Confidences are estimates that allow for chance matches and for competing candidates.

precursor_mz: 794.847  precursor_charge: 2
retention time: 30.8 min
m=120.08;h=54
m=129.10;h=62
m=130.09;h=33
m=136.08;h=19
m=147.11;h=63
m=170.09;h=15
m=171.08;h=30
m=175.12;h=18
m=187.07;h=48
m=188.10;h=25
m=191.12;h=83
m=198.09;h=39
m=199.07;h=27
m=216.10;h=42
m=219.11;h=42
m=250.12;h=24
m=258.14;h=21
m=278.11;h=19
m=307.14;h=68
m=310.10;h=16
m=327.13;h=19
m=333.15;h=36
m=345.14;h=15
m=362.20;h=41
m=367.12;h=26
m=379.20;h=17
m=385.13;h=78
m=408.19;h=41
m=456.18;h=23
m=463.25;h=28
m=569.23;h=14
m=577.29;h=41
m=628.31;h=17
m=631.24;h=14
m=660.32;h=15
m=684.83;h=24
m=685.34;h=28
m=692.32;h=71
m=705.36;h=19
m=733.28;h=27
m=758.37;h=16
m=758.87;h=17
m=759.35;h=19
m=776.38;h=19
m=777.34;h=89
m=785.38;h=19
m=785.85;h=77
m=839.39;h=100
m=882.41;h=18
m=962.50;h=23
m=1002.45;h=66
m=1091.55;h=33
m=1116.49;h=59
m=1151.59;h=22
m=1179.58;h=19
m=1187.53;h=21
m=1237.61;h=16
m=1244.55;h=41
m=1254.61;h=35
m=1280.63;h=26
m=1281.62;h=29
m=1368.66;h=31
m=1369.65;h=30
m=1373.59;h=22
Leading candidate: QSEGANYFDNTSQK (prob. 99%)
Mods: none
Chemical formula: C66H97N19O27
Share of listed intensity explained: 56%
Bond coverage: 11 of 13
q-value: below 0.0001
Protein: ferroxidase (f5, A0A8C4P120)
Organism: Dicentrarchus labrax
Identified fragments:
* 147.11 = y1+
* 362.20 = y3+
* 463.25 = y4+
* 577.29 = y5+
* 692.32 = y6+
* 839.39 = y7+
* 1002.45 = y8+
* 1116.49 = y9+
* 1187.53 = y10+
* 1244.55 = y11+
* 1373.59 = y12+
* 216.10 = b2+
* 345.14 = b3+
* 129.10 = y1-H2O+
* 130.09 = y1-NH3+
* 258.14 = y2-NH3+
* 198.09 = b2-H2O+
* 199.07 = b2-NH3+
* 327.13 = b3-H2O+
* 385.13 = b4-NH3+
* 456.18 = b5-NH3+
* 569.23 = b6-H2O+
* 733.28 = b7-NH3+
* 188.10 = a2+
* 785.85 = prec-H2O++
* 187.07 = internal-EG
* 250.12 = internal-NY-CO
* 278.11 = internal-NY
* 120.08 = immonium F
* 136.08 = immonium Y

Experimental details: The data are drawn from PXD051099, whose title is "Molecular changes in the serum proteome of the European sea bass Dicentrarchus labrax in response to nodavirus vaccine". Derived from Dicentrarchus labrax. Recorded for this sample: material: blood serum. Protease: trypsin. The measurements were made on Orbitrap Exploris 480.